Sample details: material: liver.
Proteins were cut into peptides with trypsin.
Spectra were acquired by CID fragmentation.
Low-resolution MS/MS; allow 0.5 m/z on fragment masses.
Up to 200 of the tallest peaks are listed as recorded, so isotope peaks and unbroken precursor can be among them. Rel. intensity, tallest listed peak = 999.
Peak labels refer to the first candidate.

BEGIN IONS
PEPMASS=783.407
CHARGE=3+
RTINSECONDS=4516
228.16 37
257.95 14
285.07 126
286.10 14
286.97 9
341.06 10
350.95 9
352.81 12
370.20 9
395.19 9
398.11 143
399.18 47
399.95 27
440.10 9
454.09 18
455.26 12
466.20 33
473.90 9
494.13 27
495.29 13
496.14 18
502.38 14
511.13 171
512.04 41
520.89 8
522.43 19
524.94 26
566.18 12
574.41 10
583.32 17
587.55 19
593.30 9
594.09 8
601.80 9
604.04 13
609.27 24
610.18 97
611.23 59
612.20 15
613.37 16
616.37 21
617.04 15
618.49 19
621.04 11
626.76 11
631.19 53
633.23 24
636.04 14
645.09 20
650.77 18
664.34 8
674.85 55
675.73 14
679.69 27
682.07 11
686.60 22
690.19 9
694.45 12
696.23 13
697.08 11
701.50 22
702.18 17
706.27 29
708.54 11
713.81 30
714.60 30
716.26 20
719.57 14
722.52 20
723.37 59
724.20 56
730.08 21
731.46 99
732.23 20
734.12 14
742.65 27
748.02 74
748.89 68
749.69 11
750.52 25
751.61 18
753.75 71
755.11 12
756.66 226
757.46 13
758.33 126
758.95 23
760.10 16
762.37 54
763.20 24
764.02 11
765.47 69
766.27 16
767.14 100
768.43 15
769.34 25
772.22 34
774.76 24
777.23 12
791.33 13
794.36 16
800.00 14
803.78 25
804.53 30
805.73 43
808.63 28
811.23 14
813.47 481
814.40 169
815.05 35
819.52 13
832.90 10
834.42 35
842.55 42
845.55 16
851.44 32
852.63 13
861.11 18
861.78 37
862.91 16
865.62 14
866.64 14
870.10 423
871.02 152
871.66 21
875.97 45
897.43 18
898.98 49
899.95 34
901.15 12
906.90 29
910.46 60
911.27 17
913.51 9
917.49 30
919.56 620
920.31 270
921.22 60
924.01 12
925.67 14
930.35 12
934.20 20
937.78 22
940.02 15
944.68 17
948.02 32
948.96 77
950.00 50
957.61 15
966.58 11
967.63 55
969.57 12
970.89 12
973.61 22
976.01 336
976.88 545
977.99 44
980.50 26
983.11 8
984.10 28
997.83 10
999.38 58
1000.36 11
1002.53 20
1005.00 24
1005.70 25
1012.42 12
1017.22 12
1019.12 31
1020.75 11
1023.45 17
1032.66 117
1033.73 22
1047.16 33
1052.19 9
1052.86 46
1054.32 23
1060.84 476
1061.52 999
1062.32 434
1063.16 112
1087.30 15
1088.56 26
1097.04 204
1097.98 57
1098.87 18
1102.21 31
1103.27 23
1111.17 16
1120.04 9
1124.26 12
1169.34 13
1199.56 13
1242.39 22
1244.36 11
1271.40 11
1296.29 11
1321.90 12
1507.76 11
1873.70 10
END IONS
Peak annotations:
mz,ion
631.19,y10 2+
674.85,y11 2+ +S
756.66,y12 2+ +Y
813.47,y13 2+ +N
870.10,y14 2+ +L
919.56,y15 2+ +V
976.01,y16 2+ +L
1061.52,y18 2+ +GL
1097.04,y19 2+ +A
228.16,b2 +[+57.0215]-VA
285.07,b3 +G
398.11,b4 +L
511.13,b5 +L
610.18,b6 +V
723.37,b7 +L
851.44,y7-H2O
731.46,b13-H2O 2+ or y19 3+
1032.66,y17 2+ or y8
399.18,b4 isotope
512.04,b5 isotope
852.63,y7-H2O isotope
Best hit: [+57.0215]-VAGLLVLNYSNDYNHWLATK
Est. probability: 85%
PTMs: carbamidomethylation on the N-terminus | Chemical formula: C108H162N28O31 | Precursor neutral mass: 2347.199 Da | Order not fixed by the main ion series: N11-K20